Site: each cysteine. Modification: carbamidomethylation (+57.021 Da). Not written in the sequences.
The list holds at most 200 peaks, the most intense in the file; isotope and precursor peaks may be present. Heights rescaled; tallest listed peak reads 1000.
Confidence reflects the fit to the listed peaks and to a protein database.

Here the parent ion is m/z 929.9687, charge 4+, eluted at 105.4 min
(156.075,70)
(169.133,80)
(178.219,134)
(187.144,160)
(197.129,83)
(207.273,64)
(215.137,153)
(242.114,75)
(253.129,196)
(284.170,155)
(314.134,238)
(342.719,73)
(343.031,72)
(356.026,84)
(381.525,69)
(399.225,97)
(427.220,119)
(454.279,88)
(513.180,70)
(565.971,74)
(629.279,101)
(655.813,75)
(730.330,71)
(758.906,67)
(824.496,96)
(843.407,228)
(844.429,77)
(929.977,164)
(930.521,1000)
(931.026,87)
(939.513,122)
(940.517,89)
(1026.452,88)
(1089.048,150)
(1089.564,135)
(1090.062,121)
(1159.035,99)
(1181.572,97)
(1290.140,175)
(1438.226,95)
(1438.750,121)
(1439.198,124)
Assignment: LTSDPTDIPVVCLESDNGNIMIQKHDGITVAVHK
Posterior probability: 0.90
Theoretical neutral mass: 3715.8549 Da | Error: -2.5 ppm | Explained intensity: 35% | Bond coverage: 9 of 33 | Neutral mass: 3715.846 Da | Order not fixed by the main ion series: L1-T2, S3-D7, P9-V11, C12-E14, S15-H25, G27-V30, A31-V32, H33-K34
Matched peaks: [(284.170, "y2"), (454.279, "y4"), (824.496, "y8"), (939.513, "y9"), (1089.048, "y20++"), (1290.140, "y23++"), (215.137, "b2"), (730.330, "b7"), (843.407, "b8"), (197.129, "b2-H2O"), (187.144, "a2"), (314.134, "int DPT"), (427.220, "int PTDI"), (940.517, "y9 iso1")]

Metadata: The sample originates from Homo sapiens. Sample conditions: material: retinal pigment epithelium, organelle-enriched fraction; clinical group: no AMD (Minnesota Grading System stage 1). Enzyme: trypsin. The measurements were made on Orbitrap Fusion Lumos.